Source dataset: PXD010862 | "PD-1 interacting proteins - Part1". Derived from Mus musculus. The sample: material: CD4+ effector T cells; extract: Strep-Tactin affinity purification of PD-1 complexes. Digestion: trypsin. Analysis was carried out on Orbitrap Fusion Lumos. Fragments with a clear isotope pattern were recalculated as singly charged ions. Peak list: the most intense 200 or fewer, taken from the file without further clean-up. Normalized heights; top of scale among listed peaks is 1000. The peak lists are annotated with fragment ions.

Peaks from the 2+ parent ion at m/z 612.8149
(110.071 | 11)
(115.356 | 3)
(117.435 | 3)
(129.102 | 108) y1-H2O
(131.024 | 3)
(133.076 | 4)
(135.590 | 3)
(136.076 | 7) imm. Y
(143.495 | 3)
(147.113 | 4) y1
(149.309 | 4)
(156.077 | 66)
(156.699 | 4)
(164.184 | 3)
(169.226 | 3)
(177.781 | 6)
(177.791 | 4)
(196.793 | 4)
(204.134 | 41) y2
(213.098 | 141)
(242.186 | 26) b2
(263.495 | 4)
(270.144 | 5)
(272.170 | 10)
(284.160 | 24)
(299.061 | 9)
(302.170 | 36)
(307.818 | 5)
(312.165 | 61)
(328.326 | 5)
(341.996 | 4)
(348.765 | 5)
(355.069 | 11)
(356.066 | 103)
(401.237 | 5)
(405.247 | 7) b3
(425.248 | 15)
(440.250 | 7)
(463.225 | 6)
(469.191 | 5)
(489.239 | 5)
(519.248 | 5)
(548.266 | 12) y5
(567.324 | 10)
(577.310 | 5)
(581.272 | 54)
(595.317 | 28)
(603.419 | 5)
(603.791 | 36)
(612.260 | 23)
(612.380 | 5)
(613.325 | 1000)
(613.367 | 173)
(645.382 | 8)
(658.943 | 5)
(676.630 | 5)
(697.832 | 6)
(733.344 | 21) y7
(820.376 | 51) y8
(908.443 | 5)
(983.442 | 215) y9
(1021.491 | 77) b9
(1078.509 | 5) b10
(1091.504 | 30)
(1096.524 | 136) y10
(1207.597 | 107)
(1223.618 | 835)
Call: KLYSGQQTDGK
ID confidence: 99%
Could also be: n/a
Theoretical neutral mass: 1223.6146 Da
Precursor error: +0.5 ppm
Bond coverage: 7 of 10
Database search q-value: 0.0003
Measured neutral mass: 1223.615 Da
Residues the ladder does not order: G5-Q6, Q7-D9